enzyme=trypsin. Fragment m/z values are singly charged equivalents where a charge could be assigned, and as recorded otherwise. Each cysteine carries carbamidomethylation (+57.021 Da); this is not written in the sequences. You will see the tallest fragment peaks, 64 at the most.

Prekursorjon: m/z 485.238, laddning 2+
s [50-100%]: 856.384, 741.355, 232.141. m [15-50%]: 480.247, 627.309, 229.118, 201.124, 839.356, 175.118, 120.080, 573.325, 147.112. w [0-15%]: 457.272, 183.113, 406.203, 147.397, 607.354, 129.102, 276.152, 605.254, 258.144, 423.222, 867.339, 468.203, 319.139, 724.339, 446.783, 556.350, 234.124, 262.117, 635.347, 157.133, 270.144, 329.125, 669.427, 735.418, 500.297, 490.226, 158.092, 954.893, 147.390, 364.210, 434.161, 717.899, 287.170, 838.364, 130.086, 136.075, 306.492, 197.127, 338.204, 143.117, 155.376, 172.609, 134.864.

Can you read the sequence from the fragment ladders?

Precursor m/z = 485.238, charge = 2+, neutral mass = 968.461 Da.

y series, C-terminal end first, starting from the mass of water plus a proton (19.018):
y1 147.112: +128.094 = K
y2 276.152: +129.040 = E
y3 423.222: +147.070 = F
y4 480.247: +57.025 = G
y5 627.309: +147.062 = F
y6 741.355: +114.046 = N
y7 856.384: +115.029 = D
From the last y ion up to MH+: 113.08 = L/I

b ladder (N-terminus first), start = proton (1.007):
b2 229.118: +228.111 = tentatively D + L/I, or E + V, or M + P, order unknown
b4 490.226: +261.108 = tentatively F + N, order unknown

Record: peptide LDNFGFEK, matched; mass 968.460 Da, calculated. The mass differences alone cannot distinguish L from I.

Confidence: 99%
Ion assignments: imm F 120.080; y1-H2O 129.102; y1-NH3 130.086; y1 147.112; a2 201.124; b2 229.118; int. NF-CO 234.124; y2-H2O 258.144; int. NF 262.117; y2 276.152; int. NFG 319.139; y3-NH3 406.203; y3 423.222; y4 480.247; b4 490.226; y5 627.309; y6-NH3 724.339; y6 741.355; y7-H2O 838.364; y7-NH3 839.356; y7 856.384